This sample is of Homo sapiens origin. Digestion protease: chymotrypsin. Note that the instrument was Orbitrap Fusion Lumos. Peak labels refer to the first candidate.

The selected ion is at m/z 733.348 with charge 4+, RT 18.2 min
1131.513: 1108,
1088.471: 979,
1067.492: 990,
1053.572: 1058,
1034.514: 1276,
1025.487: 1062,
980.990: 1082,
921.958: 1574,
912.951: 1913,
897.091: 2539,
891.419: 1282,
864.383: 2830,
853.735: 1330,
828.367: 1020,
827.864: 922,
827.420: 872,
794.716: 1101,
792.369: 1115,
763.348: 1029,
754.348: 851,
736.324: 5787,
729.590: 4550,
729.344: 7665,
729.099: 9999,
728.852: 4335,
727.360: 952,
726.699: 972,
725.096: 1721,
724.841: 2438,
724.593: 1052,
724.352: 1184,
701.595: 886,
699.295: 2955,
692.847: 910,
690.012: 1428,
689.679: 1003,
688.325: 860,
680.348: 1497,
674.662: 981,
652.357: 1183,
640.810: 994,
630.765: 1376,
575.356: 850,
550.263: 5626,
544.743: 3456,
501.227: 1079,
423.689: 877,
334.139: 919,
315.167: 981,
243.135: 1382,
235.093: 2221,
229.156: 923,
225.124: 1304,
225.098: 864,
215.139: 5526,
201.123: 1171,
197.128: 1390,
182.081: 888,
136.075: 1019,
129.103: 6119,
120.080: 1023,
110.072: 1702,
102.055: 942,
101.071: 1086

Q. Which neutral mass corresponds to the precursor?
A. 2929.363 Da, from (m/z − 1.00728) × 4.

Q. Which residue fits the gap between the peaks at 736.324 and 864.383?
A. The two peaks differ by 128.059; this matches glutamine (Q), residue mass 128.059.

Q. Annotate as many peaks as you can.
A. y1 (182.081); y4 (550.263); y6 (736.324); y7 (864.383); y8++ (501.227); y9 (1088.471); y9++ (544.743); y11++ (630.765); y12++ (699.295); y13++ (763.348); y14++ (827.864); y18+++ (754.348); y21+++ (853.735); b2 (243.135); b15++ (921.958); b17+++ (689.679); y7-H2O++ (423.689); b2-H2O (225.124); b6-H2O (652.357); b13-NH3++ (827.420); b15-H2O++ (912.951); b17-NH3++ (1025.487); a1 (102.055); a2 (215.139); precursor-H2O++++ (728.852); precursor-NH3++++ (729.099); internal-SH (225.098); internal-EGK (315.167); imm Q (101.071); imm H (110.072); imm Y (136.075); b17+++ isotope (690.012); precursor-NH3++++ isotope (729.344); precursor-NH3++++ 2nd isotope (729.590); y14++ isotope (828.367)

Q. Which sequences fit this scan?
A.
1) ELEGKIKEWYEKHGN(deam)SHQGEPRDY (confidence 0.98)